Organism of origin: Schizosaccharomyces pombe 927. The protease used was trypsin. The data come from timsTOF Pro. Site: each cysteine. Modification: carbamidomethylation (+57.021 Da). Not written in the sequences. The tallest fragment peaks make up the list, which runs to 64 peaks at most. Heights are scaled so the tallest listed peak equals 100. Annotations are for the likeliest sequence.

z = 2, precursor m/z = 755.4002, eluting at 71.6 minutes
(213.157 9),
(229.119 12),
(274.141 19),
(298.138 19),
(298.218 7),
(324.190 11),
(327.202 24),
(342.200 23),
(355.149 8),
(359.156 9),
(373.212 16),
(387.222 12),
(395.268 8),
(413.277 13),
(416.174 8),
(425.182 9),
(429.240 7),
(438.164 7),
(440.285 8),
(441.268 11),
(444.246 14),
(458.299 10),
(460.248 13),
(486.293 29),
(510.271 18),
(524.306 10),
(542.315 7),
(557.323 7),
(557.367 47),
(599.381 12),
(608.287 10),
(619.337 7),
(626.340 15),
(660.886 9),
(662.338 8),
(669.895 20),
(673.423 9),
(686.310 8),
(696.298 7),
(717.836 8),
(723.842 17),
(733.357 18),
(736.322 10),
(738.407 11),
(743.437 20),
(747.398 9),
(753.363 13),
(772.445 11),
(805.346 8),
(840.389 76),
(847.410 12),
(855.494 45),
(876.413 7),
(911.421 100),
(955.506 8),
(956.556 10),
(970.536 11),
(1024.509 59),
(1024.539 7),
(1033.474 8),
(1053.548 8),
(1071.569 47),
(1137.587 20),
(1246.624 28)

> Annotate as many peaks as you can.
y4 510.271; y6 +EN 753.363; y7 +S 840.389; y8 +A 911.421; y9 +I 1024.509; y10 +L 1137.587; b3 +SSV 274.141; b4 +V 373.212; b5 +L 486.293; b6 +I 599.381; y6-NH3 736.322; a5 458.299

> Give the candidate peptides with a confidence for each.
SSVVLIASENFTSR (confident)

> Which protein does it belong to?
Probable serine hydroxymethyltransferase, cytosolic (SPAC24C9.12c, O13972), residues 32 to 45.

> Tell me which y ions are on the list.
y4, y6, y7, y8, y9 and y10.

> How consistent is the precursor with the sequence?
Since the calculated m/z is 755.3990, the error works out to +1.6 ppm.

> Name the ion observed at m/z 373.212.
m/z 373.212 is due to b4, that is, the first 4 residues (SSVV), charge 1+.